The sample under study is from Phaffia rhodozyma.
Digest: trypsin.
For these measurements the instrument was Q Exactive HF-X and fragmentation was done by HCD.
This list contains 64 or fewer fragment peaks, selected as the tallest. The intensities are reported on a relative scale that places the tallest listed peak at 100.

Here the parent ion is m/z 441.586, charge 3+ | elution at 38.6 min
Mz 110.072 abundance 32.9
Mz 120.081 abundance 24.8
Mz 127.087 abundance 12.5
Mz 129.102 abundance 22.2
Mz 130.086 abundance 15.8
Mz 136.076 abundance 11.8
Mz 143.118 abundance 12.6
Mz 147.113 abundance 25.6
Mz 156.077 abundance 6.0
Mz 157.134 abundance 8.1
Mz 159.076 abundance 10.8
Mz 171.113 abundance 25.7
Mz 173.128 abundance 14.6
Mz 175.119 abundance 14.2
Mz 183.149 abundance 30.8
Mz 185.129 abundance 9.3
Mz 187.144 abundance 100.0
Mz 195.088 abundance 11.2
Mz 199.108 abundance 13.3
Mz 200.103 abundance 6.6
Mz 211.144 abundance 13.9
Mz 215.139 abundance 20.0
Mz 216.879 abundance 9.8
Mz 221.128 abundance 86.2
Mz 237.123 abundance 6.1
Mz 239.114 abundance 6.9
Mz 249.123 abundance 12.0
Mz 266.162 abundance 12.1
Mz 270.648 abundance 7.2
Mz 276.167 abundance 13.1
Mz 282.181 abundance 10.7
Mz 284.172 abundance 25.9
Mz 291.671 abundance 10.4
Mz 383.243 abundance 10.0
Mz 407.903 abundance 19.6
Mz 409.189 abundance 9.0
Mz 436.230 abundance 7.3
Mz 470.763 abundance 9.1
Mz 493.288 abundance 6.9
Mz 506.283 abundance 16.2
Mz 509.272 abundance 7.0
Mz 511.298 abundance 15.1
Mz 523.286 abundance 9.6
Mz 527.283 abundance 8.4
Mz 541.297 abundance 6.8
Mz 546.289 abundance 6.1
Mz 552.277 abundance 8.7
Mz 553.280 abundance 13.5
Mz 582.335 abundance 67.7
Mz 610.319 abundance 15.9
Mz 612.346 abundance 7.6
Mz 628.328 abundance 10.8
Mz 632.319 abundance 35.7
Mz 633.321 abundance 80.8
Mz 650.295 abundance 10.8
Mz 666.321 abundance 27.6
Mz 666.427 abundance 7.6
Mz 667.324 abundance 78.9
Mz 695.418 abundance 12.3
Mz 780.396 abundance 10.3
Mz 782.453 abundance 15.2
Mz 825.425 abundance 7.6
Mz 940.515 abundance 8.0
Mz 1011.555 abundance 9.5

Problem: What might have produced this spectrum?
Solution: TPIASASIAQVHK
Assignment confidence: 99%
Alternatives: nothing close

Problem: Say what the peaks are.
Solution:
y5	582.335
immonium H	110.072
y2	284.172
a2	171.113
y1	147.113
y1-H2O	129.102
y12+++	407.903
y10++	506.283
b7-H2O	610.319
y1-NH3	130.086
y7	782.453
y4	511.298
b2	199.108
y6	695.418
y2-H2O	266.162
b7	628.328
internal PIA	282.181
y5++	291.671
y3	383.243
b6-H2O	523.286
y10	1011.555
y9++	470.763
internal PIASAS	527.283
b10	940.515
internal AQVH	436.230
y4-H2O	493.288
b6	541.297